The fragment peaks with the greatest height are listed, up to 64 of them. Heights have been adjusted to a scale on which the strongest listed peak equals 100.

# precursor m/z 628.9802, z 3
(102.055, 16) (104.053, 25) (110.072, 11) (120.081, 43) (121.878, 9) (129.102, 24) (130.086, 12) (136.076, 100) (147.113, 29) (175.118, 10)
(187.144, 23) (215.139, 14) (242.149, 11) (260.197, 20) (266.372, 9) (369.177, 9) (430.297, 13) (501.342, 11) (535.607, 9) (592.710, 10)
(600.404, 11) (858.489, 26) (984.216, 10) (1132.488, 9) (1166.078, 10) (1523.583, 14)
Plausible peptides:
1) MNETSSYTIEEVAGLLK: 90%
Formula: C81H133N19O30S | Explained intensity: 69% | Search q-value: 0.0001 | Protein: Uncharacterized protein YvgK (yvgK, O32207) | Residues the ladder does not order: M1-I9
Ions assigned:
mz,ion
147.113,y1
260.197,y2
187.144,y3^2
430.297,y4
501.342,y5
600.404,y6
858.489,y8
129.102,y1-H2O
130.086,y1-NH3
215.139,TI internal
242.149,AGL internal
102.055,Imm-E
104.053,Imm-M
136.076,Imm-Y

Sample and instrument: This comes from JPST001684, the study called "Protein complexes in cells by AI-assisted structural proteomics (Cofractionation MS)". Derived from Bacillus subtilis subsp. subtilis str. 168. Protease for the digest: trypsin. The measurements were made on Q Exactive.